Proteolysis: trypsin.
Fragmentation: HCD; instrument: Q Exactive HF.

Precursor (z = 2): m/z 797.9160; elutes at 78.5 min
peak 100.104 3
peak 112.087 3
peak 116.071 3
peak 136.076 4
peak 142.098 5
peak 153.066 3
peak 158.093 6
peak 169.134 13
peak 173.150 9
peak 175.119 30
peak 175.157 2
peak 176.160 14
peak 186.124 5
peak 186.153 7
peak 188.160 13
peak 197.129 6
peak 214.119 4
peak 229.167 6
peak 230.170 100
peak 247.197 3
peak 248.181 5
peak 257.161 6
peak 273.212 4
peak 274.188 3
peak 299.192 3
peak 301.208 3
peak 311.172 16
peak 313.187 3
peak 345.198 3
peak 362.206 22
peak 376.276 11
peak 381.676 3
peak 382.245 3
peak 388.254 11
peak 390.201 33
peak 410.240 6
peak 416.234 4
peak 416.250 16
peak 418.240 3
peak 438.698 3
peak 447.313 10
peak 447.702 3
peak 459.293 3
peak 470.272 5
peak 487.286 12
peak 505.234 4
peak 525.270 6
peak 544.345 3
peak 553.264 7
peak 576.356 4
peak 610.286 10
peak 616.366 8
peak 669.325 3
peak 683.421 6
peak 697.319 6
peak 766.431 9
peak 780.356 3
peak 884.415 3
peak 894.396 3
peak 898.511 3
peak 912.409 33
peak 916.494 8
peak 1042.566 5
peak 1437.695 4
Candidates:
- (tmt)-C(cam)YGSTNPVNVVR (near certain, 99%)
PTMs: a TMT 6/10/11-plex tag on the N-terminus and carbamidomethylation on C1
Elemental formula: C65[13C]4H112N19[15N]O21S
Error: +2.4 ppm
Intensity explained: 58%
Bonds covered: 7 of 11
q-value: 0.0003
Order taken from the database: T5-N6, P7-V10
What each peak is:
peak 100.104 3 unassigned
peak 112.087 3 immonium R-NH3
peak 116.071 3 unassigned
peak 136.076 4 immonium Y
peak 142.098 5 unassigned
peak 153.066 3 unassigned
peak 158.093 6 y1-NH3
peak 169.134 13 unassigned
peak 173.150 9 unassigned
peak 175.119 30 y1
peak 175.157 2 unassigned
peak 176.160 14 unassigned
peak 186.124 5 unassigned
peak 186.153 7 unassigned
peak 188.160 13 unassigned
peak 197.129 6 unassigned
peak 214.119 4 unassigned
peak 229.167 6 unassigned
peak 230.170 100 tag ion
peak 247.197 3 unassigned
peak 248.181 5 unassigned
peak 257.161 6 y2-NH3
peak 273.212 4 unassigned
peak 274.188 3 y2
peak 299.192 3 unassigned
peak 301.208 3 unassigned
peak 311.172 16 internal NPV
peak 313.187 3 internal VNV
peak 345.198 3 unassigned
peak 362.206 22 a1
peak 376.276 11 unassigned
peak 381.676 3 unassigned
peak 382.245 3 unassigned
peak 388.254 11 unassigned
peak 390.201 33 b1
peak 410.240 6 internal PVNV
peak 416.234 4 unassigned
peak 416.250 16 unassigned
peak 418.240 3 unassigned
peak 438.698 3 unassigned
peak 447.313 10 unassigned
peak 447.702 3 unassigned
peak 459.293 3 unassigned
peak 470.272 5 y4-NH3
peak 487.286 12 unassigned
peak 505.234 4 unassigned
peak 525.270 6 a2
peak 544.345 3 unassigned
peak 553.264 7 b2
peak 576.356 4 unassigned
peak 610.286 10 b3
peak 616.366 8 unassigned
peak 669.325 3 a4
peak 683.421 6 y6
peak 697.319 6 b4
peak 766.431 9 unassigned
peak 780.356 3 b5-H2O
peak 884.415 3 a6
peak 894.396 3 b6-H2O
peak 898.511 3 y8
peak 912.409 33 b6
peak 916.494 8 unassigned
peak 1042.566 5 y10
peak 1437.695 4 unassigned